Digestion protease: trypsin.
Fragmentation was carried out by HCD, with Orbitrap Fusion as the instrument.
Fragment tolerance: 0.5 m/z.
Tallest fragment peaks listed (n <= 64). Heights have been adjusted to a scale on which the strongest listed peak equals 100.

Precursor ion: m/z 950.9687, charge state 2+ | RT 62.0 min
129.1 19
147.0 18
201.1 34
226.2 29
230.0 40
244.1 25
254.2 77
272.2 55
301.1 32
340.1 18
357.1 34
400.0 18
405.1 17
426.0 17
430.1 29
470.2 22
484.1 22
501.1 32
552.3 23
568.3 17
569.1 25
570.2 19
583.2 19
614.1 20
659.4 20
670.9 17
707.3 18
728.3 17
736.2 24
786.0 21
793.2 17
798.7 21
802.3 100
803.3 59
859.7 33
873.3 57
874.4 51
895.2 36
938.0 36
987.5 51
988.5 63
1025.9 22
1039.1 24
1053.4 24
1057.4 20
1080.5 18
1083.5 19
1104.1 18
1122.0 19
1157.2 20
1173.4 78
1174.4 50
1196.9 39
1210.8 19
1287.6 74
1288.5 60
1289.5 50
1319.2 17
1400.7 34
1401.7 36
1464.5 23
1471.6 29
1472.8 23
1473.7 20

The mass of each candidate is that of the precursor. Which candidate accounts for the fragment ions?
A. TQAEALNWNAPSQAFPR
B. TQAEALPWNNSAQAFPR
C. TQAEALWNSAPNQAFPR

TQAEALNWNAPSQAFPR (A). Matched b and y ion counts: 16 for A, 10 for B and 11 for C.

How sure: secure
Fragment ions: 272.2 is y2; 802.3 is y7; 873.3 is y8; 987.5 is y9; 1173.4 is y10; 1287.6 is y11; 1400.7 is y12; 1471.6 is y13; 230.0 is b2; 301.1 is b3; 430.1 is b4; 501.1 is b5; 614.1 is b6; 728.3 is b7; 254.2 is y2-H2O; 484.1 is b5-NH3; 803.3 is y7 isotope; 1174.4 is y10 isotope; 1288.5 is y11 isotope; 1401.7 is y12 isotope